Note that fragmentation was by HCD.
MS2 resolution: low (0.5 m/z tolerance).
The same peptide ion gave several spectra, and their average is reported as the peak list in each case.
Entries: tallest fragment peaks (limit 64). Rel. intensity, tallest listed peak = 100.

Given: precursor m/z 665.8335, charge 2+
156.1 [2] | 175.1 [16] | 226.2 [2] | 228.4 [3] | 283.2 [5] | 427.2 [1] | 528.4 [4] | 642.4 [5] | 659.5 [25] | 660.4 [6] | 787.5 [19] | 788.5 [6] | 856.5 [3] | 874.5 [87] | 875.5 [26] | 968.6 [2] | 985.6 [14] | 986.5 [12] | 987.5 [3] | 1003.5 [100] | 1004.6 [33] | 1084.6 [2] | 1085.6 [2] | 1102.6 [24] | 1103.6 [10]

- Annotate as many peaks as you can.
  y8 1003.5
y7 874.5
y8 isotope 1004.6
y7 isotope 875.5
y5 659.5
y9 1102.6
y6 787.5
y1 175.1
y8-H2O 985.6
y9 isotope 1103.6
y6 isotope 788.5
y5 isotope 660.4
y5-NH3 642.4
y4-NH3 528.4
y7-H2O 856.5
y9-NH3 1085.6
y9-H2O 1084.6

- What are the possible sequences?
  DLVESQNQELR, probability 0.99